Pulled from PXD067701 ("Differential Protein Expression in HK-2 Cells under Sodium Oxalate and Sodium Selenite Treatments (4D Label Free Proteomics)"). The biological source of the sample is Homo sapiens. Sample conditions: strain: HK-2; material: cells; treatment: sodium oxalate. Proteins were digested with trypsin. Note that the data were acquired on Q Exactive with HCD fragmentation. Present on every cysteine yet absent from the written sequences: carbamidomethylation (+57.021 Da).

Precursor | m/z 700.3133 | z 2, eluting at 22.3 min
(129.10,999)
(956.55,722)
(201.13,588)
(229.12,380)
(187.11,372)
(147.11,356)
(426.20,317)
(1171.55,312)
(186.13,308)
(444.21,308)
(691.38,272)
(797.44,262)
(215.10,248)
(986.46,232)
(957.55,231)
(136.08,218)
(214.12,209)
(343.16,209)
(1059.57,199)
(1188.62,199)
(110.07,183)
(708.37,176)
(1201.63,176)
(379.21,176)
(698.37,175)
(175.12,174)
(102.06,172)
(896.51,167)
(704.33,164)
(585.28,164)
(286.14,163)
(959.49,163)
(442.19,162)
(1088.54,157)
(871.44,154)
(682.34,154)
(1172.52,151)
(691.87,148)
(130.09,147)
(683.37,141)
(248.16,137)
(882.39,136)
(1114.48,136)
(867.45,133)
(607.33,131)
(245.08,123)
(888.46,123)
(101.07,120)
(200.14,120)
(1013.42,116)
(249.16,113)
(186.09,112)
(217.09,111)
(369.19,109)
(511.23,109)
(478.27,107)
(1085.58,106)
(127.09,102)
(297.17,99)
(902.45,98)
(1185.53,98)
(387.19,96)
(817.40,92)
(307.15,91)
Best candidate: DVATMNEQGFCK (confidence 0.99)
Monoisotopic mass: 1398.5908 Da
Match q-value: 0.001
Specificity: one end was not made by the enzyme
Order taken from the database: D1-V2, N6-Q8, G9-F10
Marked peaks:
101.07: immonium Q
102.06: immonium E
129.10: y1-H2O
130.09: y1-NH3
147.11: y1
187.11: a2
215.10: b2
286.14: b3
307.15: y2
369.19: b4-H2O
387.19: b4
511.23: y4
882.39: y7
1013.42: y8
1114.48: y9
1185.53: y10